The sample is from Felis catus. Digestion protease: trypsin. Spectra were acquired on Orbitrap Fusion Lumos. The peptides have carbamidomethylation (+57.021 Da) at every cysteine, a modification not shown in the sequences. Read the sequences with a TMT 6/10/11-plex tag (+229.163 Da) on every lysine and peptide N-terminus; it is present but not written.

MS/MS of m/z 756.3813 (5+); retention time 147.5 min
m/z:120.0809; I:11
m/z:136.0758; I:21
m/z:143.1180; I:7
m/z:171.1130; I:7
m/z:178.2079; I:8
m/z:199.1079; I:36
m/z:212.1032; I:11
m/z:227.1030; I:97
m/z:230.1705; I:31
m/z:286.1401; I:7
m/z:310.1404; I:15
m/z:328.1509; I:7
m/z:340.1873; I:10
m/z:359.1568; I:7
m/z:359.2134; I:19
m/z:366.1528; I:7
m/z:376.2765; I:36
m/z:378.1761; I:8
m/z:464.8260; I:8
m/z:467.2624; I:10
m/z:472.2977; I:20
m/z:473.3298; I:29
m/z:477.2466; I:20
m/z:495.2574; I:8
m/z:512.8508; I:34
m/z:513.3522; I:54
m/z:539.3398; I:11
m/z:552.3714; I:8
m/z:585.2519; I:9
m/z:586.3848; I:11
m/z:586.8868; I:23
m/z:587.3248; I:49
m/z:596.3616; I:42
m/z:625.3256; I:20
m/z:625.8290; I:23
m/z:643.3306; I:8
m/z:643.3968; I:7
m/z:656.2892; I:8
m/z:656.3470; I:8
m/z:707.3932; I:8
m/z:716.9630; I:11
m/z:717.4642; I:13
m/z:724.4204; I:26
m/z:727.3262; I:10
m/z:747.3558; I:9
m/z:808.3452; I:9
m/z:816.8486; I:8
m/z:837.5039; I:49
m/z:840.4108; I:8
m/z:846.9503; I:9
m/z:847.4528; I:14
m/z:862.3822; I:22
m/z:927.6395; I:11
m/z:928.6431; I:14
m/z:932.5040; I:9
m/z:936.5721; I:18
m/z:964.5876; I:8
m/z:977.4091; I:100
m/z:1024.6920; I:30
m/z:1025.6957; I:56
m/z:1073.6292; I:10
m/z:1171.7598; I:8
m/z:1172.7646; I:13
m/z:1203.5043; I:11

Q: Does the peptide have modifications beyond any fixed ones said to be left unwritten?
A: No, none.

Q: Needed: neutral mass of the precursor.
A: It is 3776.870 Da, since (m/z − 1.00728) × 5 gives that value.

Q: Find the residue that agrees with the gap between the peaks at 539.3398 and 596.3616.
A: gap=57.0218; residue=glycine (G); residue mass=57.0215

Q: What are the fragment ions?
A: 136.0758 = imm Y, 230.1705 = tag ion, 286.1401 = internal-AVD, 310.1404 = internal-PET-18, 328.1509 = internal-PET, 359.1568 = internal-TEQ, 359.2134 = b1, 366.1528 = internal-NNH, 376.2765 = y1, 472.2977 = b2, 539.3398 = y2, 585.2519 = internal-PETEQ, 587.3248 = b3, 596.3616 = y3, 656.2892 = internal-PETEQA, 707.3932 = y4-17, 724.4204 = y4, 747.3558 = b4, 837.5039 = y5, 846.9503 = y12^2, 847.4528 = y12^2 M+1, 862.3822 = b5, 936.5721 = y6, 977.4091 = b6, 1073.6292 = y7, 1203.5043 = b8

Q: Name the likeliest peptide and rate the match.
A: ELDCDDPETEQAALVAVDYINNHVLQGYK 99%

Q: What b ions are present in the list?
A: b1, b2, b3, b4, b5, b6 and b8.

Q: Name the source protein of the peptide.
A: Alpha-2-HS-glycoprotein (AHSG, A0ABI7YYG7), residues 29 to 57.

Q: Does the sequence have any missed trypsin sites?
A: There are none.